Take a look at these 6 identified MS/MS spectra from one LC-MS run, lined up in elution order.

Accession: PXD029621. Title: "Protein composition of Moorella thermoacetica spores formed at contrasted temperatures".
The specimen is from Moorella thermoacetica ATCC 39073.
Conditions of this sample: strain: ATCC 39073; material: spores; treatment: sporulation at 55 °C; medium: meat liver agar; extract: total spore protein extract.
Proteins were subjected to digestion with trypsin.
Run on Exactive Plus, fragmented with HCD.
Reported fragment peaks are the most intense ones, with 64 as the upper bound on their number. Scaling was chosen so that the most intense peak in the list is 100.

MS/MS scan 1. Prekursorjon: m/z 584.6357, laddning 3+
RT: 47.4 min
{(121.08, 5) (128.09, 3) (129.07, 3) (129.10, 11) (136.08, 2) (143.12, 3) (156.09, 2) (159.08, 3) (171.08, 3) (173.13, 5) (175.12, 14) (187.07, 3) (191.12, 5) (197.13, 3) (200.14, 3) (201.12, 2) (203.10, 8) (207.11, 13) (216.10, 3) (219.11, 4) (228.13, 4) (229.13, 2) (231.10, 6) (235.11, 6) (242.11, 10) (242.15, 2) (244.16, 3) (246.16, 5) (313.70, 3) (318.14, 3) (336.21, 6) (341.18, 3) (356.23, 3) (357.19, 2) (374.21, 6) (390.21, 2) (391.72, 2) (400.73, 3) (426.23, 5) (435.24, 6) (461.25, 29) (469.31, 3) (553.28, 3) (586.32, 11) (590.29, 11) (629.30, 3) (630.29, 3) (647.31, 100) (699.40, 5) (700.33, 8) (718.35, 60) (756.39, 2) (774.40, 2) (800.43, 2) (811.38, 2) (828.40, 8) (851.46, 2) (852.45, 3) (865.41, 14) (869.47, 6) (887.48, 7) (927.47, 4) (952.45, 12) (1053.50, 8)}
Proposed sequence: TEKNLLTSFAGESQAR 0.99
Identified fragments:
{(121.08, 5)[none] (128.09, 3)[none] (129.07, 3)[AG internal] (129.10, 11)[none] (136.08, 2)[none] (143.12, 3)[none] (156.09, 2)[none] (159.08, 3)[GE-28 internal] (171.08, 3)[none] (173.13, 5)[none] (175.12, 14)[y1] (187.07, 3)[GE internal] (191.12, 5)[FA-28 internal] (197.13, 3)[none] (200.14, 3)[NL-28 internal] (201.12, 2)[none] (203.10, 8)[a2] (207.11, 13)[SF-28 internal] (216.10, 3)[SQ internal] (219.11, 4)[FA internal] (228.13, 4)[NL internal] (229.13, 2)[y2-17] (231.10, 6)[b2] (235.11, 6)[SF internal] (242.11, 10)[none] (242.15, 2)[none] (244.16, 3)[none] (246.16, 5)[y2] (313.70, 3)[none] (318.14, 3)[none] (336.21, 6)[none] (341.18, 3)[b3-18] (356.23, 3)[KNL internal] (357.19, 2)[y3-17] (374.21, 6)[y3] (390.21, 2)[none] (391.72, 2)[b7-18^2] (400.73, 3)[b7^2] (426.23, 5)[none] (435.24, 6)[b8-18^2] (461.25, 29)[y4] (469.31, 3)[KNLL internal] (553.28, 3)[none] (586.32, 11)[b5] (590.29, 11)[y5] (629.30, 3)[y6-18] (630.29, 3)[y6-17] (647.31, 100)[y6] (699.40, 5)[b6] (700.33, 8)[y7-18] (718.35, 60)[y7] (756.39, 2)[none] (774.40, 2)[none] (800.43, 2)[none] (811.38, 2)[none] (828.40, 8)[none] (851.46, 2)[none] (852.45, 3)[none] (865.41, 14)[y8] (869.47, 6)[b8-18] (887.48, 7)[b8] (927.47, 4)[none] (952.45, 12)[y9] (1053.50, 8)[y10]}

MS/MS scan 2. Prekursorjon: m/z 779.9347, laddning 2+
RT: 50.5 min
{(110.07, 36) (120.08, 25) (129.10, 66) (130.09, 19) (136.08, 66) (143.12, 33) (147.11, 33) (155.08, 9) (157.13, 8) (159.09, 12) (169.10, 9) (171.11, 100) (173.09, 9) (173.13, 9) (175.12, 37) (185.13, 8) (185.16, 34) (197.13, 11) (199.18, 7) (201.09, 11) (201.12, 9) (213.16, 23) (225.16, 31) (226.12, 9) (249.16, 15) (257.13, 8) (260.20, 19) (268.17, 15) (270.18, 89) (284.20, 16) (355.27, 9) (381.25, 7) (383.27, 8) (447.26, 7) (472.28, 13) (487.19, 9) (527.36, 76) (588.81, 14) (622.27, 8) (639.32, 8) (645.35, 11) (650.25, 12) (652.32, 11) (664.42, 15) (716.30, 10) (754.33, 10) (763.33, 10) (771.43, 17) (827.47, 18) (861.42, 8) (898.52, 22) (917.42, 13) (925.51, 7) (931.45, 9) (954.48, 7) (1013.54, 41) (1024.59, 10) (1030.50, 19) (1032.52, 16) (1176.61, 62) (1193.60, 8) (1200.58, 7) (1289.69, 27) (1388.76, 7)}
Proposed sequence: VAVLYDAYHPAVLK 0.99
Identified fragments:
{(110.07, 36)[immonium H] (120.08, 25)[none] (129.10, 66)[y1-18] (130.09, 19)[y1-17] (136.08, 66)[immonium Y] (143.12, 33)[a2] (147.11, 33)[y1] (155.08, 9)[none] (157.13, 8)[none] (159.09, 12)[none] (169.10, 9)[PA internal] (171.11, 100)[b2] (173.09, 9)[none] (173.13, 9)[none] (175.12, 37)[none] (185.13, 8)[none] (185.16, 34)[VL-28 internal] (197.13, 11)[none] (199.18, 7)[none] (201.09, 11)[none] (201.12, 9)[none] (213.16, 23)[VL internal] (225.16, 31)[none] (226.12, 9)[none] (249.16, 15)[none] (257.13, 8)[none] (260.20, 19)[y2] (268.17, 15)[PAV internal] (270.18, 89)[b3] (284.20, 16)[AVL internal] (355.27, 9)[a4] (381.25, 7)[PAVL internal] (383.27, 8)[b4] (447.26, 7)[AVLY internal] (472.28, 13)[none] (487.19, 9)[none] (527.36, 76)[y5] (588.81, 14)[y10^2] (622.27, 8)[none] (639.32, 8)[none] (645.35, 11)[y11^2] (650.25, 12)[none] (652.32, 11)[none] (664.42, 15)[y6] (716.30, 10)[none] (754.33, 10)[none] (763.33, 10)[none] (771.43, 17)[none] (827.47, 18)[y7] (861.42, 8)[none] (898.52, 22)[y8] (917.42, 13)[none] (925.51, 7)[none] (931.45, 9)[none] (954.48, 7)[none] (1013.54, 41)[y9] (1024.59, 10)[none] (1030.50, 19)[none] (1032.52, 16)[b9] (1176.61, 62)[y10] (1193.60, 8)[none] (1200.58, 7)[none] (1289.69, 27)[y11] (1388.76, 7)[y12]}

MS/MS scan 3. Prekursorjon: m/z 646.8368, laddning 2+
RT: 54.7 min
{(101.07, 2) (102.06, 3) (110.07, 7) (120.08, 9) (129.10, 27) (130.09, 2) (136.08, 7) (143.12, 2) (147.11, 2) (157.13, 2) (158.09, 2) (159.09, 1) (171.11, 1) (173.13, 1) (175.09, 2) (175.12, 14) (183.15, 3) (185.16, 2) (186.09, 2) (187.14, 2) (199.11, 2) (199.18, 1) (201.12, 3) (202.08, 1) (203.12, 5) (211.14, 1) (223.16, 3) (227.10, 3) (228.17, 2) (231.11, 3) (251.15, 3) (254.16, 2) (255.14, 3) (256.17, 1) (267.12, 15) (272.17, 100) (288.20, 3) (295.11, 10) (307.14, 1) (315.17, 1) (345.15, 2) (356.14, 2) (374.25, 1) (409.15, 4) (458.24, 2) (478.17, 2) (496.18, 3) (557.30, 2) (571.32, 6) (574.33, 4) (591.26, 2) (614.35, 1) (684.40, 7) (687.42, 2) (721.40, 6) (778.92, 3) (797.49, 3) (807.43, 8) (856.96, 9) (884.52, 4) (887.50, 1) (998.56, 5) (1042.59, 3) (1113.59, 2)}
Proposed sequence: M[+15.9949]FNSLILADPR 0.99
Identified fragments:
{(101.07, 2)[none] (102.06, 3)[none] (110.07, 7)[none] (120.08, 9)[immonium F] (129.10, 27)[none] (130.09, 2)[none] (136.08, 7)[none] (143.12, 2)[none] (147.11, 2)[none] (157.13, 2)[none] (158.09, 2)[y1-17] (159.09, 1)[none] (171.11, 1)[none] (173.13, 1)[SL-28 internal] (175.09, 2)[none] (175.12, 14)[y1] (183.15, 3)[none] (185.16, 2)[none] (186.09, 2)[none] (187.14, 2)[none] (199.11, 2)[none] (199.18, 1)[none] (201.12, 3)[SL internal] (202.08, 1)[NS internal] (203.12, 5)[none] (211.14, 1)[none] (223.16, 3)[none] (227.10, 3)[none] (228.17, 2)[none] (231.11, 3)[b2-64] (251.15, 3)[none] (254.16, 2)[y2-18] (255.14, 3)[y2-17] (256.17, 1)[none] (267.12, 15)[a2] (272.17, 100)[y2] (288.20, 3)[none] (295.11, 10)[b2] (307.14, 1)[none] (315.17, 1)[NSL internal] (345.15, 2)[b3-64] (356.14, 2)[none] (374.25, 1)[none] (409.15, 4)[b3] (458.24, 2)[y4] (478.17, 2)[b4-18] (496.18, 3)[b4] (557.30, 2)[none] (571.32, 6)[y5] (574.33, 4)[none] (591.26, 2)[b5-18] (614.35, 1)[none] (684.40, 7)[y6] (687.42, 2)[none] (721.40, 6)[none] (778.92, 3)[none] (797.49, 3)[y7] (807.43, 8)[none] (856.96, 9)[none] (884.52, 4)[y8] (887.50, 1)[none] (998.56, 5)[y9] (1042.59, 3)[none] (1113.59, 2)[none]}

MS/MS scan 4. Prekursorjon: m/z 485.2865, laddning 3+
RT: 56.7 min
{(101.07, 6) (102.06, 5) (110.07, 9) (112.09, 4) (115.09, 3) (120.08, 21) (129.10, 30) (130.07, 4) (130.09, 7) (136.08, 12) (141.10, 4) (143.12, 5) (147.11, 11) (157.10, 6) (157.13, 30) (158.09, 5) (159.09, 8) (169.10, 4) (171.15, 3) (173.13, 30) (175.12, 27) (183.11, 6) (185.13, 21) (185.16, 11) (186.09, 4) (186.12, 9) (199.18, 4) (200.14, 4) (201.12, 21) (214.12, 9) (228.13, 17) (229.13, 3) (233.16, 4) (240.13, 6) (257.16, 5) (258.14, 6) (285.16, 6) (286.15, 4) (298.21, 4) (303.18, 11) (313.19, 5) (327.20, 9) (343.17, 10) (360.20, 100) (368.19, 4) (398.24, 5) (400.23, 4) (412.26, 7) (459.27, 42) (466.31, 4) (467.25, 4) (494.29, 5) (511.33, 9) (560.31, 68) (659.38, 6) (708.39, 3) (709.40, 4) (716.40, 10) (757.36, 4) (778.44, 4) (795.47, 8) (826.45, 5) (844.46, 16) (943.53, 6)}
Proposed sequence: ALLNVVGAGVTVGGAR 0.99
Identified fragments:
{(101.07, 6)[none] (102.06, 5)[none] (110.07, 9)[none] (112.09, 4)[immonium R-17] (115.09, 3)[none] (120.08, 21)[none] (129.10, 30)[VG-28 internal] (130.07, 4)[none] (130.09, 7)[none] (136.08, 12)[none] (141.10, 4)[none] (143.12, 5)[none] (147.11, 11)[none] (157.10, 6)[VG internal] (157.13, 30)[a2] (158.09, 5)[y1-17] (159.09, 8)[none] (169.10, 4)[none] (171.15, 3)[none] (173.13, 30)[VT-28 internal] (175.12, 27)[y1] (183.11, 6)[VT-18 internal] (185.13, 21)[b2] (185.16, 11)[none] (186.09, 4)[GAG internal] (186.12, 9)[NV-28 internal] (199.18, 4)[none] (200.14, 4)[LN-28 internal] (201.12, 21)[VT internal] (214.12, 9)[NV internal] (228.13, 17)[LN internal] (229.13, 3)[y2-17] (233.16, 4)[none] (240.13, 6)[GVT-18 internal] (257.16, 5)[none] (258.14, 6)[GVT internal] (285.16, 6)[VGAG internal] (286.15, 4)[y3-17] (298.21, 4)[b3] (303.18, 11)[y3] (313.19, 5)[NVV internal] (327.20, 9)[LNV internal] (343.17, 10)[y4-17] (360.20, 100)[y4] (368.19, 4)[none] (398.24, 5)[none] (400.23, 4)[none] (412.26, 7)[b4] (459.27, 42)[y5] (466.31, 4)[none] (467.25, 4)[none] (494.29, 5)[b5-17] (511.33, 9)[b5] (560.31, 68)[y6] (659.38, 6)[y7] (708.39, 3)[none] (709.40, 4)[none] (716.40, 10)[y8] (757.36, 4)[none] (778.44, 4)[b9-17] (795.47, 8)[b9] (826.45, 5)[y10-18] (844.46, 16)[y10] (943.53, 6)[y11]}

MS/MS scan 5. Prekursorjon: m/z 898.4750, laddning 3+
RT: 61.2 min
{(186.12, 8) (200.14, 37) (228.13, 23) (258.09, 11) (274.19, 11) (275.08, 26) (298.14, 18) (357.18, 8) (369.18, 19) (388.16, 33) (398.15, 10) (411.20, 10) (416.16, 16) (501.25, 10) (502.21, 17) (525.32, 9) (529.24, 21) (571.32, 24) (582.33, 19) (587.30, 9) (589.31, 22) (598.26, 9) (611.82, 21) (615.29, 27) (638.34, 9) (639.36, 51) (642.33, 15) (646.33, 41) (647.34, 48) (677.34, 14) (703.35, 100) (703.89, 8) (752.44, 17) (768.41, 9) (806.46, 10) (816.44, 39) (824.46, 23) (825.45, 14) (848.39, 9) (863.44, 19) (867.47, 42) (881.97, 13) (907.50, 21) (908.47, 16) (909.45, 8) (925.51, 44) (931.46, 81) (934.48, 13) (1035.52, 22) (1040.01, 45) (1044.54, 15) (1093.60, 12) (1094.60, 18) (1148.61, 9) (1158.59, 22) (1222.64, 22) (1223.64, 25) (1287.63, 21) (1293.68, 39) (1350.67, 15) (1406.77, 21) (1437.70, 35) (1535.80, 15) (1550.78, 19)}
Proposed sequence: ETIARPGVTPAEAIENIDIGGPAM[+15.9949]VR 0.90
Identified fragments:
{(186.12, 8)[none] (200.14, 37)[NI-28 internal] (228.13, 23)[NI internal] (258.09, 11)[none] (274.19, 11)[y2] (275.08, 26)[none] (298.14, 18)[PAE internal] (357.18, 8)[IEN internal] (369.18, 19)[PAEA internal] (388.16, 33)[none] (398.15, 10)[none] (411.20, 10)[none] (416.16, 16)[none] (501.25, 10)[none] (502.21, 17)[none] (525.32, 9)[y5-64] (529.24, 21)[none] (571.32, 24)[b5] (582.33, 19)[y6-64] (587.30, 9)[none] (589.31, 22)[y5] (598.26, 9)[none] (611.82, 21)[b12^2] (615.29, 27)[none] (638.34, 9)[b13-18^2] (639.36, 51)[y7-64] (642.33, 15)[none] (646.33, 41)[y6] (647.34, 48)[b13^2] (677.34, 14)[none] (703.35, 100)[y7] (703.89, 8)[b14^2] (752.44, 17)[y8-64] (768.41, 9)[b15^2] (806.46, 10)[b8-18] (816.44, 39)[y8] (824.46, 23)[b8] (825.45, 14)[none] (848.39, 9)[none] (863.44, 19)[none] (867.47, 42)[y9-64] (881.97, 13)[b17^2] (907.50, 21)[b9-18] (908.47, 16)[none] (909.45, 8)[none] (925.51, 44)[b9] (931.46, 81)[y9] (934.48, 13)[none] (1035.52, 22)[none] (1040.01, 45)[none] (1044.54, 15)[y10] (1093.60, 12)[b11] (1094.60, 18)[y11-64] (1148.61, 9)[none] (1158.59, 22)[y11] (1222.64, 22)[b12] (1223.64, 25)[y24-17^2] (1287.63, 21)[y12] (1293.68, 39)[b13] (1350.67, 15)[none] (1406.77, 21)[b14] (1437.70, 35)[none] (1535.80, 15)[b15] (1550.78, 19)[none]}

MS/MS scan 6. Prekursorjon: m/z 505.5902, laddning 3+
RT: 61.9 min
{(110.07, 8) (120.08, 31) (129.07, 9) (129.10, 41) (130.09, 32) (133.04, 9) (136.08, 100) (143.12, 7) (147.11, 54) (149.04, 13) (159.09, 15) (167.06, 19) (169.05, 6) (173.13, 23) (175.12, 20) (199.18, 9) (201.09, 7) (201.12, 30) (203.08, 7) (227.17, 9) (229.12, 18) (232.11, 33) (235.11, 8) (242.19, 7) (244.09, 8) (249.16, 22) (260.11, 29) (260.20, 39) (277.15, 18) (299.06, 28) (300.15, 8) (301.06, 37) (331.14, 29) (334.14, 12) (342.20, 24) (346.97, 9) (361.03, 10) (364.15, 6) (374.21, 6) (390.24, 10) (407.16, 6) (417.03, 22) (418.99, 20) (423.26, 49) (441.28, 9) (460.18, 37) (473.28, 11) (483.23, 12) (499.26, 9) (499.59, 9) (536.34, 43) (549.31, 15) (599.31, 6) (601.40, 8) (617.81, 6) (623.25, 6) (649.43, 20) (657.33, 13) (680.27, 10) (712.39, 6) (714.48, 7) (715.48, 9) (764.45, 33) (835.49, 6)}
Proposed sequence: C[+57.0215]VAEYGADLIYLK 0.99
Identified fragments:
{(110.07, 8)[none] (120.08, 31)[none] (129.07, 9)[GA internal] (129.10, 41)[y1-18] (130.09, 32)[y1-17] (133.04, 9)[a1] (136.08, 100)[immonium Y] (143.12, 7)[none] (147.11, 54)[y1] (149.04, 13)[none] (159.09, 15)[none] (167.06, 19)[none] (169.05, 6)[none] (173.13, 23)[none] (175.12, 20)[none] (199.18, 9)[LI-28 internal] (201.09, 7)[AE internal] (201.12, 30)[DL-28 internal] (203.08, 7)[none] (227.17, 9)[LI internal] (229.12, 18)[DL internal] (232.11, 33)[a2] (235.11, 8)[none] (242.19, 7)[y2-18] (244.09, 8)[GAD internal] (249.16, 22)[IY-28 internal] (260.11, 29)[b2] (260.20, 39)[y2] (277.15, 18)[IY internal] (299.06, 28)[none] (300.15, 8)[VAE internal] (301.06, 37)[none] (331.14, 29)[b3] (334.14, 12)[none] (342.20, 24)[DLI internal] (346.97, 9)[none] (361.03, 10)[none] (364.15, 6)[AEY internal] (374.21, 6)[none] (390.24, 10)[LIY internal] (407.16, 6)[YGAD internal] (417.03, 22)[none] (418.99, 20)[none] (423.26, 49)[y3] (441.28, 9)[none] (460.18, 37)[b4] (473.28, 11)[none] (483.23, 12)[none] (499.26, 9)[none] (499.59, 9)[parent-18^3] (536.34, 43)[y4] (549.31, 15)[none] (599.31, 6)[none] (601.40, 8)[none] (617.81, 6)[none] (623.25, 6)[b5] (649.43, 20)[y5] (657.33, 13)[none] (680.27, 10)[b6] (712.39, 6)[none] (714.48, 7)[none] (715.48, 9)[none] (764.45, 33)[y6] (835.49, 6)[y7]}